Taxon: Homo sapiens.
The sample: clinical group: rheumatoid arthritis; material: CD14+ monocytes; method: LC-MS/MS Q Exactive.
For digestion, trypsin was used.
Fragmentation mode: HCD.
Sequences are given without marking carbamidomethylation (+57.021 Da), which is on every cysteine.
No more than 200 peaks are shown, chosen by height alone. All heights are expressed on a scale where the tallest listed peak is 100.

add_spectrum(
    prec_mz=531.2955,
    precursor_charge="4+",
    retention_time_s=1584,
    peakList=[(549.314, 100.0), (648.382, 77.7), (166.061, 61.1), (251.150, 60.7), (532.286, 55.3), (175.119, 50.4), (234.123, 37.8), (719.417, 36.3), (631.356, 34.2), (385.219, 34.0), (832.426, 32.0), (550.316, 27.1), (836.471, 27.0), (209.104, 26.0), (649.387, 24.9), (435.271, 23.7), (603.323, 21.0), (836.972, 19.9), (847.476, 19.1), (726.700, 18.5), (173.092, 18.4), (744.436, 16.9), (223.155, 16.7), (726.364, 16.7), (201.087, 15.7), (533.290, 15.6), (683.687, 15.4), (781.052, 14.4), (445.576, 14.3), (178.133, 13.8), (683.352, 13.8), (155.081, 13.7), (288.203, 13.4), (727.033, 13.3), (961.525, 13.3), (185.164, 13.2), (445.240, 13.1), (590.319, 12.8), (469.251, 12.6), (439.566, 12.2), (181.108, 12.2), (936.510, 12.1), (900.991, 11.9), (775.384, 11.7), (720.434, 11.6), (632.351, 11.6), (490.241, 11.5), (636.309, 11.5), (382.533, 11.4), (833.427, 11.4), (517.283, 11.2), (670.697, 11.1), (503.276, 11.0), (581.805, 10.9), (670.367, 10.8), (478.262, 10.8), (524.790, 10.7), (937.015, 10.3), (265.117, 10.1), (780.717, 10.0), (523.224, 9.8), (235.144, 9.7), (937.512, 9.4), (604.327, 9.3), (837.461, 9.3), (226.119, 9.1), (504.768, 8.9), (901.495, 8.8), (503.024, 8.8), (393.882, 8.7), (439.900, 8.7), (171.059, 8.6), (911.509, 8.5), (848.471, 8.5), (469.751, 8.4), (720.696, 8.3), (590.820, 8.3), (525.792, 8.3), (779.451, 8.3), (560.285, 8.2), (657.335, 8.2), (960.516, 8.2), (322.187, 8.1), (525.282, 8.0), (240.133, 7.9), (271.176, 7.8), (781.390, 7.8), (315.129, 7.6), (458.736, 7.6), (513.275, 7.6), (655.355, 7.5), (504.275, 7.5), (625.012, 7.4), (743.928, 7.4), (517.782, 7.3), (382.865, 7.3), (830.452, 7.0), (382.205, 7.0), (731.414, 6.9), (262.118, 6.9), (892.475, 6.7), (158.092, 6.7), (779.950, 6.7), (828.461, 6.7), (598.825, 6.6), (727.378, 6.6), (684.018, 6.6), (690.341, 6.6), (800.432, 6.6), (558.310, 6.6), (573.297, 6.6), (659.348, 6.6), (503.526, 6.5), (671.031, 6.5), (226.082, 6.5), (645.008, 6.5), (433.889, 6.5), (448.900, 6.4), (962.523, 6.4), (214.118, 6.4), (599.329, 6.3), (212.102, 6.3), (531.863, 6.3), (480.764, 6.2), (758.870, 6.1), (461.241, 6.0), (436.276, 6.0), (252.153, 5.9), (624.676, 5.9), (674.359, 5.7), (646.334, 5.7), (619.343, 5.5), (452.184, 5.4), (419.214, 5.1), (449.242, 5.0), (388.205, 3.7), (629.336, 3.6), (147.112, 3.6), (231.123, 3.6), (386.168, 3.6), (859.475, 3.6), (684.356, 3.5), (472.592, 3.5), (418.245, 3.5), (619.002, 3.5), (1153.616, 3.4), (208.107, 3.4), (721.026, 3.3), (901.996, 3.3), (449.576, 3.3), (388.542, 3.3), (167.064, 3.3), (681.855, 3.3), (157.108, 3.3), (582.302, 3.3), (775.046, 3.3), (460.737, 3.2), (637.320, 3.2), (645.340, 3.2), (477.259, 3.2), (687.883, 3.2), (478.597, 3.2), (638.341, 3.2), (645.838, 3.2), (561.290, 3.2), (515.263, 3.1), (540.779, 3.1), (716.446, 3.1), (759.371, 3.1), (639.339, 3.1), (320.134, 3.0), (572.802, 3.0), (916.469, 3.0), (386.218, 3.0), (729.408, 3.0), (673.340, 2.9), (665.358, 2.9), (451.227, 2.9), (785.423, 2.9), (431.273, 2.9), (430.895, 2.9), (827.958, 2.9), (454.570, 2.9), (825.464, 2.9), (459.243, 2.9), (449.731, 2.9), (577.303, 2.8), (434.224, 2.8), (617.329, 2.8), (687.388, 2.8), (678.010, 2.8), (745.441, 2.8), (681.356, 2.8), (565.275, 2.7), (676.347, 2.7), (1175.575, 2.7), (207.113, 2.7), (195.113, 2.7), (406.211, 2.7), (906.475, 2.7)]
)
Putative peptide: IHAENAIRQKNQAVNFLR (near certain, 99%)
PTMs: none
Elemental formula: C92H152N32O26
Explained intensity: 46%
From protein: Charged multivesicular body protein 1b (CHMP1B, Q7LBR1)
Observed mass: 2121.153 Da
Order not shown by the fragments: R8-Q9
What each peak is: y1 (175.119), y2 (288.203), y3 (435.271), y4 (549.314), y5 (648.382), y6 (719.417), y7 (847.476), y8 (961.525), y11²⁺ (687.388), y12²⁺ (743.928), y13²⁺ (779.451), y14²⁺ (836.471), y15²⁺ (900.991), y16²⁺ (936.510), y16³⁺ (624.676), y17³⁺ (670.367), y17⁴⁺ (503.024), b2 (251.150), b3 (322.187), b4 (451.227), b4²⁺ (226.119), b5 (565.275), b6 (636.309), b9²⁺ (517.283), y1-H2O (157.108), y1-NH3 (158.092), y2-NH3 (271.176), y3-NH3 (418.245), y5-NH3 (631.356), y7-NH3 (830.452), y14-NH3²⁺ (827.958), y15-NH3²⁺ (892.475), a2 (223.155), internal-AE-CO (173.092), internal-HA-CO (181.108), internal-AE (201.087), internal-HA (209.104), internal-VN (214.118), internal-NF-CO (234.123), internal-NF (262.118), internal-AEN (315.129), internal-AENA (386.168), b2 isotope (252.153), y3 isotope (436.276), y17⁴⁺ isotope (503.276), y17⁴⁺ 2nd isotope (503.526), b9²⁺ isotope (517.782), y4 isotope (550.316), y16³⁺ isotope (625.012), y5 isotope (649.387), y17³⁺ isotope (670.697), y17³⁺ 2nd isotope (671.031), y13²⁺ isotope (779.950), y14²⁺ isotope (836.972), y15²⁺ isotope (901.495), y15²⁺ 2nd isotope (901.996), y16²⁺ isotope (937.015), y16²⁺ 2nd isotope (937.512), y8 isotope (962.523)